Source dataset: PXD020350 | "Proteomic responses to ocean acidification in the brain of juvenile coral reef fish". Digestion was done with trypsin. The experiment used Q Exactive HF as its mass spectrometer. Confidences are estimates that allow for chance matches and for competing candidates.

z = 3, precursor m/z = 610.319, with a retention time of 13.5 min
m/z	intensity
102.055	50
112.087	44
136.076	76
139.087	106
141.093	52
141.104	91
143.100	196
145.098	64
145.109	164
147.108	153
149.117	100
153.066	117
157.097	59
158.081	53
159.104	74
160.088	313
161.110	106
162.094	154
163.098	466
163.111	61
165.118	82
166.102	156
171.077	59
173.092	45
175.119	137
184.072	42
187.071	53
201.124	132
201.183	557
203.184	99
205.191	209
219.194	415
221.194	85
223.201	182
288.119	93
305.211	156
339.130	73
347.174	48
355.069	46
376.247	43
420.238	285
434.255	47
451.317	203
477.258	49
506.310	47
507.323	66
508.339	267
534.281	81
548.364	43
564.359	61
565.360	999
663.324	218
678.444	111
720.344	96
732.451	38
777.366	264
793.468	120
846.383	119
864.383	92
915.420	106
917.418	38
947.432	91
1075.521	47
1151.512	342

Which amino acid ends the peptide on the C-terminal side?
Lysine (K).

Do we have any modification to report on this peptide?
Yes. Mods: an iTRAQ 8-plex tag on the N-terminus and an iTRAQ 8-plex tag on K14.

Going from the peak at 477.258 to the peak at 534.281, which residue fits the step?
The spacing of 57.023 matches glycine (G), whose residue mass is 57.021.

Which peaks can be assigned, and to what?
mz,ion
565.360,y3+
1151.512,b10+
420.238,b1+
508.339,y2+
777.366,b6+
663.324,b4+
451.317,y1+
305.211,tag ion
793.468,y5+
846.383,b7-H2O+
678.444,y4+
720.344,b5+
288.119,int TAD
947.432,b8-H2O+
534.281,b3+
102.055,immonium E
477.258,b2+

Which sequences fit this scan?
[+304.2054]-DGGEGGSTADIGGK[+304.2054]
Match probability: 0.99

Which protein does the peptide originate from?
Protein phosphatase 1E (A0A3Q1FR68), residues 449 to 462.

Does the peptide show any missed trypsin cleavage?
Count: 0.

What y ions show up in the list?
y1, y2, y3, y4 and y5.